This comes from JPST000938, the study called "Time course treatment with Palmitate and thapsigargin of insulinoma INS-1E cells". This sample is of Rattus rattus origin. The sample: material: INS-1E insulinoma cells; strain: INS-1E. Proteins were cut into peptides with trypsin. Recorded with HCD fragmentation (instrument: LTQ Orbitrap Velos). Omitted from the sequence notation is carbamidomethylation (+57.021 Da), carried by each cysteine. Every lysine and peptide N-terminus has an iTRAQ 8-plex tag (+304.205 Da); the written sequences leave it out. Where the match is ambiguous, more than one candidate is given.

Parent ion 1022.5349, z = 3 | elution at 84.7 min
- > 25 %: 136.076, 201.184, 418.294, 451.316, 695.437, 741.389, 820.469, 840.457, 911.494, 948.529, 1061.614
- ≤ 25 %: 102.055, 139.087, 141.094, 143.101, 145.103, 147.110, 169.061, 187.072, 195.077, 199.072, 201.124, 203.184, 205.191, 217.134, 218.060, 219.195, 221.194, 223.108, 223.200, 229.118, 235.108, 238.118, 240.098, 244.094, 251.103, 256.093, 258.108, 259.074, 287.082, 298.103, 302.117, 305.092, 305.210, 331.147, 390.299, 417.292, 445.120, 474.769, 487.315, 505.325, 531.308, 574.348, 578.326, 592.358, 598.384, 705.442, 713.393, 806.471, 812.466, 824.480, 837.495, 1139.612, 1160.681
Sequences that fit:
  ISSLDQLVEGESYVCGSIEPFK [very strong, 99%]
Elemental formula: C122[13C]14H217N31[15N]2O44S
Calculated mass: 3064.5888 Da
Bond coverage: 12 of 21
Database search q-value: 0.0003
Precursor neutral mass: 3064.583 Da
Residues whose order the peaks leave open: E9-I18
Peak labels: 418.29 -> b1; 948.53 -> b6; 695.44 -> y3; 136.08 -> imm Y; 451.32 -> y1; 820.47 -> b5; 1061.61 -> b7; 287.08 -> int(CGS-H2O); 592.36 -> b3; 305.09 -> int(CGS); 305.21 -> whole tag; 705.44 -> b4; 505.33 -> b2; 487.32 -> b2-H2O; 229.12 -> int(LD); 574.35 -> b3-H2O; 598.38 -> y2; 223.11 -> int(SY-CO); 390.30 -> a1; 1160.68 -> b8; 187.07 -> int(EG); 169.06 -> int(EG-H2O); 806.47 -> y4-H2O; 218.06 -> int(CG); 244.09 -> int(DQ); 251.10 -> int(SY); 102.06 -> imm E; 201.12 -> int(SL); 824.48 -> y4